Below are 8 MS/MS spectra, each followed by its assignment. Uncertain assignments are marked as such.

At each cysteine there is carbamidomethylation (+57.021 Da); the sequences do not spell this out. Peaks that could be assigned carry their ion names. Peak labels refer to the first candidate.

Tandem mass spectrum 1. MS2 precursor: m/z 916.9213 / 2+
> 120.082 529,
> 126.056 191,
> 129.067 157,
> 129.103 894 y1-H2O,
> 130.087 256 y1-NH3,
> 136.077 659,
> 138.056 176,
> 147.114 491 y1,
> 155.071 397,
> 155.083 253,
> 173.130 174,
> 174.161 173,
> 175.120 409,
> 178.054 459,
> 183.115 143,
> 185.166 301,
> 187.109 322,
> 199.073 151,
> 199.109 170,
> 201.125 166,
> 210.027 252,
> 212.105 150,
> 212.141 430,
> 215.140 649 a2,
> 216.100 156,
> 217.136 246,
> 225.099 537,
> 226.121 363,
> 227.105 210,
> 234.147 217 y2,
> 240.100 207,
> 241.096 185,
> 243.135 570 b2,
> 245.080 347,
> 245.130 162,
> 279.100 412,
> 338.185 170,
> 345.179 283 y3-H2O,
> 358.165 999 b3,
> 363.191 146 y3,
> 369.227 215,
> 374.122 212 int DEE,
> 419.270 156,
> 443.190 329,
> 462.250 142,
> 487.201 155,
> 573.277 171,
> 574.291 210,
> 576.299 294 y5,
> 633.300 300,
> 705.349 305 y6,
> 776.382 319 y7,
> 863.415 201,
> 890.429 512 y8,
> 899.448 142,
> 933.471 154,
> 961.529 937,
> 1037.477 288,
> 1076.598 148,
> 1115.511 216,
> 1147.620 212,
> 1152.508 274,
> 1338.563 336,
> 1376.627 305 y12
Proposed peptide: LEDVDEEINAENVESK (99%)
Molecular formula: C75H121N19O34
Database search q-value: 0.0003

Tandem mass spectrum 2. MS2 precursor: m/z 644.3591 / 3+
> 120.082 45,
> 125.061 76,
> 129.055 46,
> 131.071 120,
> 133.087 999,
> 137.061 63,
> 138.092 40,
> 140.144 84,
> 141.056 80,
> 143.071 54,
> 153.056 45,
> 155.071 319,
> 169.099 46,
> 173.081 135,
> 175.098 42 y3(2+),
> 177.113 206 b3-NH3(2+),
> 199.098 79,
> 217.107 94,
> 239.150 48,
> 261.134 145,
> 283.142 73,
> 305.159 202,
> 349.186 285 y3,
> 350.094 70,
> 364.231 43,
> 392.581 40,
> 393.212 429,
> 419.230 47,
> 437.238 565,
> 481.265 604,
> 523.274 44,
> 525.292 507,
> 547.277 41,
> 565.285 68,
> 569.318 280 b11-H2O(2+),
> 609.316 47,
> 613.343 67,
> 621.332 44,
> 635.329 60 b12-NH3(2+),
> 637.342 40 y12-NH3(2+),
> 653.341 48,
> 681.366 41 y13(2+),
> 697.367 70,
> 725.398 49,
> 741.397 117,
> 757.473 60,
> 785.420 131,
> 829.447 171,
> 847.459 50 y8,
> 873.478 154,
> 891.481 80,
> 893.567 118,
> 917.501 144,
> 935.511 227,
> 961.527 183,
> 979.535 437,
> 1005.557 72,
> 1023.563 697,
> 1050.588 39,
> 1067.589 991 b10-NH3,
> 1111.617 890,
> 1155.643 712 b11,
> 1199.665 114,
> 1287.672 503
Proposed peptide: KLQAEAKMALAMAKPMAK (60%); alternatively something unlisted (40%)

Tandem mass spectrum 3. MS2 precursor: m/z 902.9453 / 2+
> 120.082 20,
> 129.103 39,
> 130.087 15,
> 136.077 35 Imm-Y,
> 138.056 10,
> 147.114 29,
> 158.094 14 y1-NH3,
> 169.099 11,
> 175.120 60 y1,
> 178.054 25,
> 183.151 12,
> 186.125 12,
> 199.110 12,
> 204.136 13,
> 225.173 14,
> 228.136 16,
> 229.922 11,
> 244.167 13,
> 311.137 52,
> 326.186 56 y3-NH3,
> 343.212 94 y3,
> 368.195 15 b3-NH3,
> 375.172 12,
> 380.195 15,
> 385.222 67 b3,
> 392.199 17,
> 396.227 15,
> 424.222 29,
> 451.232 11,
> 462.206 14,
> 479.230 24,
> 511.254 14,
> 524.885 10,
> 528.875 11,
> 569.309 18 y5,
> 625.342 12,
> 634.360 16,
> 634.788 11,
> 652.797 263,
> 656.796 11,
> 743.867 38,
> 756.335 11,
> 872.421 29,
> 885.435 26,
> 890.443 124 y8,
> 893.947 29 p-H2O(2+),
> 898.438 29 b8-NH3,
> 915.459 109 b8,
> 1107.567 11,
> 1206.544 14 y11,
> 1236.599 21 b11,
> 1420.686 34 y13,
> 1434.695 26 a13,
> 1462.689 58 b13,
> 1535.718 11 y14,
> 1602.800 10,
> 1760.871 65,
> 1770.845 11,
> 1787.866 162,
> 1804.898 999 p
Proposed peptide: RIDTLNSDGYTPEPAR (90%)
Molecular formula: C76H121N23O28
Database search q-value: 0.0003

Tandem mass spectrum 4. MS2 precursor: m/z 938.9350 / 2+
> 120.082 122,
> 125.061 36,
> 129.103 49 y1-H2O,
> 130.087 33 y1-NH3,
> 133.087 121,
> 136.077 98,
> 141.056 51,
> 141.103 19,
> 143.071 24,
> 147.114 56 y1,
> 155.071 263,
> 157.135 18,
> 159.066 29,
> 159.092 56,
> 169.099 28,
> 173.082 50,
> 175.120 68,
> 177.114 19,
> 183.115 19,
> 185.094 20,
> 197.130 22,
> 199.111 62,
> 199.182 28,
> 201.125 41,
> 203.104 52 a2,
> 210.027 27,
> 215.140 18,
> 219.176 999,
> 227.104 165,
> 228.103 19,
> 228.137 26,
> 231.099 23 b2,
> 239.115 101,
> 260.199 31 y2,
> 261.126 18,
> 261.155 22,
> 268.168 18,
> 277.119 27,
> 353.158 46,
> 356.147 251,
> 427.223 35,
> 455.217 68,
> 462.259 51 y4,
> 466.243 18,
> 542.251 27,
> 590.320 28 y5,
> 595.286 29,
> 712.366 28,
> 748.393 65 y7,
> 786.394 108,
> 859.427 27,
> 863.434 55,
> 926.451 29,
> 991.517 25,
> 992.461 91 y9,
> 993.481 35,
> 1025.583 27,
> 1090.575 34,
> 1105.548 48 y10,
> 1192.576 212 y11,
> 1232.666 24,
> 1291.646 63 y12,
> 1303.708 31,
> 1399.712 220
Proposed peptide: TEPEEVSIEDSAQSDLK (99%)
Molecular formula: C77H125N19O35
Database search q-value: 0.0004

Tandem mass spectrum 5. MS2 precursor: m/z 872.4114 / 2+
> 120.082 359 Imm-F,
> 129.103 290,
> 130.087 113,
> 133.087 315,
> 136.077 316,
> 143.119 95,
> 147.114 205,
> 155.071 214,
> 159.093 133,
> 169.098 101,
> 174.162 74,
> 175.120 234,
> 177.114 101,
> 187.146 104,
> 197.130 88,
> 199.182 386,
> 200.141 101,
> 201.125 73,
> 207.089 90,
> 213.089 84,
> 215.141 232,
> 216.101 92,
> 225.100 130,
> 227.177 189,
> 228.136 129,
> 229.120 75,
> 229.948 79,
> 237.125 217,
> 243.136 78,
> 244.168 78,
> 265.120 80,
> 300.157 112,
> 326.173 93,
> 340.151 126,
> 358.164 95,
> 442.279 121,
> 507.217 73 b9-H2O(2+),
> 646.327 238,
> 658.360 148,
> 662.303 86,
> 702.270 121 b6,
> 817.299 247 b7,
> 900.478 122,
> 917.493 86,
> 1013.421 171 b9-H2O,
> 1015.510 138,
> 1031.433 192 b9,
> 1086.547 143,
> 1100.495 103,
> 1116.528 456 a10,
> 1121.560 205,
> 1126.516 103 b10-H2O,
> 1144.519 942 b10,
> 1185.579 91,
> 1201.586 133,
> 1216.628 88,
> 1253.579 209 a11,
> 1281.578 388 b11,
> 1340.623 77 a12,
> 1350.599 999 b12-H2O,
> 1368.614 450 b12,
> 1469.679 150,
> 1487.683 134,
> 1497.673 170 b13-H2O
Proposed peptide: EDREGDDLTLHSFLP (90%)
Molecular formula: C75H114N20O28
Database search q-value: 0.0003

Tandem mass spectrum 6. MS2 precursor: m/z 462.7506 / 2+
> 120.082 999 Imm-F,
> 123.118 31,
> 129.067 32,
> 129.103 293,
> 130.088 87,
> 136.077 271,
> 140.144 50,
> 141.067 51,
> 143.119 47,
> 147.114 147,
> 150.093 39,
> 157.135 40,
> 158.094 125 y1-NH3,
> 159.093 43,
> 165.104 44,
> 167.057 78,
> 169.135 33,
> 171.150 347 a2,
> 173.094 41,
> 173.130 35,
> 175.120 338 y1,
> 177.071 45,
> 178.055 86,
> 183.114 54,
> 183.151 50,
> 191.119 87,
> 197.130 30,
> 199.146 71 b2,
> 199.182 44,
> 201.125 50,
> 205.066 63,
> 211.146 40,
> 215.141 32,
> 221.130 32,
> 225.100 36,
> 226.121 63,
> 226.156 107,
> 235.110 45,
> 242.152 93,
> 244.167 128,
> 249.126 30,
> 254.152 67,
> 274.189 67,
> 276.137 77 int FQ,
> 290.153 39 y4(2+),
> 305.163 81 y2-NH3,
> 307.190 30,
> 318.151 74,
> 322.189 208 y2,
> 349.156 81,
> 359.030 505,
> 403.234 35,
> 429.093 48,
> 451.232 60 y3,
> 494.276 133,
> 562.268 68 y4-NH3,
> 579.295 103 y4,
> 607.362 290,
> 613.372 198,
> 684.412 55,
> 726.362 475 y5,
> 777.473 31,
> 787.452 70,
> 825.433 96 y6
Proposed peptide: VVFQEFR (90%)
Molecular formula: C44H65N11O11
Looks chimeric with: M(ox)GIIATFR (2+), giving b2 205.066, b3 318.151, y4 494.276, y5 607.362, y7 777.473

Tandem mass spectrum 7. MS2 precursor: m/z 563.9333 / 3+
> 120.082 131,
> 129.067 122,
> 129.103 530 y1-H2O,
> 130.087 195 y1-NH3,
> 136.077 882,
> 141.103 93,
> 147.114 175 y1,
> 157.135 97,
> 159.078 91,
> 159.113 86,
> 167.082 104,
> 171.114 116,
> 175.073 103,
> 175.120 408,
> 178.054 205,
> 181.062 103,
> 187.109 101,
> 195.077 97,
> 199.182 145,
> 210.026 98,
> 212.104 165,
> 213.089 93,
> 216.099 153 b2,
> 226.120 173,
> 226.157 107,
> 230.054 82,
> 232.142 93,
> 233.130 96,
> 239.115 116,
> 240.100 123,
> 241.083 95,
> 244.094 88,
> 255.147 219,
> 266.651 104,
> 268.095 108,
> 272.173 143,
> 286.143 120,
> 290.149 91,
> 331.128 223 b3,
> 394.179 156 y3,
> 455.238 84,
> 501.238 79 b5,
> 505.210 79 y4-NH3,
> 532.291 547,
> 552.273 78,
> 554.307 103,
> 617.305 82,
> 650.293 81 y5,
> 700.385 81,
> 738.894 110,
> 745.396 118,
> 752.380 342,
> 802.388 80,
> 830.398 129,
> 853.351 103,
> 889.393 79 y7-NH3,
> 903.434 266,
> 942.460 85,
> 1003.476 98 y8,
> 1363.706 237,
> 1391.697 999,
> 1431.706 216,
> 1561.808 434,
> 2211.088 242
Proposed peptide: SQDVAVSPQQQQCSK (90%)
Molecular formula: C67H112N22O27S
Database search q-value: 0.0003

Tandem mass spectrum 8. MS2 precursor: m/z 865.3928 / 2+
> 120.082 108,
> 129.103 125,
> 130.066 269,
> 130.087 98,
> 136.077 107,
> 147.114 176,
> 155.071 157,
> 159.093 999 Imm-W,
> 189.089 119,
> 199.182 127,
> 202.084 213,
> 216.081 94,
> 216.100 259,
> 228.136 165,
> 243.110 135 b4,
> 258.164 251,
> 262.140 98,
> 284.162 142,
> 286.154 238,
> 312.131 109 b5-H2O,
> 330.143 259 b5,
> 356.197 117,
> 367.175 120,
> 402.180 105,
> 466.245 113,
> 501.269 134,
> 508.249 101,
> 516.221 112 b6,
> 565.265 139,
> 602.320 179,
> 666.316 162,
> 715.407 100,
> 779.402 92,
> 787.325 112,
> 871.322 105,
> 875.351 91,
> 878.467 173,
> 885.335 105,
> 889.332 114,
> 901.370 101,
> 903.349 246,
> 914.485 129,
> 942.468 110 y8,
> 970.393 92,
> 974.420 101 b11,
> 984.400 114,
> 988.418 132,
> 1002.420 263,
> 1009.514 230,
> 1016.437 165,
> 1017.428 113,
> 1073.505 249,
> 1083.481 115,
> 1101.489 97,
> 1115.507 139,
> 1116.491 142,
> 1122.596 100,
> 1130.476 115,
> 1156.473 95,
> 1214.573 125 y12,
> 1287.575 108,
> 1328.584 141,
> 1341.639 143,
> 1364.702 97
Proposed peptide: GAGGSWSGGAWPGSPGWR (90%)
Molecular formula: C78H104N24O22
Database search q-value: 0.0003

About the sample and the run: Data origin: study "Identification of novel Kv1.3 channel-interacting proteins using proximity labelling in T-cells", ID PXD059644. Sample organism: Homo sapiens. Proximity-labelling proteomics to find proteins interacting with the Kv1.3 potassium channel in Jurkat T cells. TurboID was fused to the N or C terminus of Kv1.3, or to a C-terminal fusion lacking the PDZ-binding motif, and stably expressed. Biotinylated proteins (streptavidin pull-down) and whole-cell proteomes were compared with untransduced control cells (n=3 per group). Proteins were subjected to digestion with trypsin. MS/MS acquired on Q Exactive. Fragment m/z values are singly charged equivalents where a charge could be assigned, and as recorded otherwise.